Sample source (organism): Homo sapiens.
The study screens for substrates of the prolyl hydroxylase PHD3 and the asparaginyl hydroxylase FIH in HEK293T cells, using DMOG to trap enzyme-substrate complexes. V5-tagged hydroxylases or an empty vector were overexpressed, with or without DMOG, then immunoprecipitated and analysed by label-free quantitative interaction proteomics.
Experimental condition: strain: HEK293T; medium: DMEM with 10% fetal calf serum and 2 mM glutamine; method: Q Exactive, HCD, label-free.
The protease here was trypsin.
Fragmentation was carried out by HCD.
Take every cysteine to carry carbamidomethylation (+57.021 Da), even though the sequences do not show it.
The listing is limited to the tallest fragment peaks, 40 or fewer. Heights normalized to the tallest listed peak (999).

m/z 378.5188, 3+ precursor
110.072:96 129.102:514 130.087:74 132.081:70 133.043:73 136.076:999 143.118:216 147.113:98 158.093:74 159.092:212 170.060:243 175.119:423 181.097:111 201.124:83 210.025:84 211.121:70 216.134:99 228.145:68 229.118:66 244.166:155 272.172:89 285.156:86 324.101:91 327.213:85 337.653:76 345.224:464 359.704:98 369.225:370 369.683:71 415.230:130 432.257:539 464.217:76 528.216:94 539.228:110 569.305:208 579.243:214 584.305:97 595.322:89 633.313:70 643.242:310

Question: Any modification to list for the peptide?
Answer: Negative.

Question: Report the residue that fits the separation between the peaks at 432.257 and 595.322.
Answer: That is a gap of 163.065, so it matches tyrosine (Y) (residue mass 163.063).

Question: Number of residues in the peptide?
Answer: Its length is 9 residues.

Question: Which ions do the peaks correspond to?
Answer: y1 (175.119) | y3 (345.224) | y4 (432.257) | y5 (595.322) | b2 (216.134) | b4 (539.228) | y1-NH3 (158.093) | y3-H2O (327.213) | y4-NH3 (415.230) | b3-H2O(2+) (181.097) | int YC (324.101) | C(cam) immonium (133.043) | Y immonium (136.076)

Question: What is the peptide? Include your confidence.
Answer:
1) SKYCYSGLR	probable
2) SKYCYSGIR	unlikely
These differ only by I and L, which have the same mass.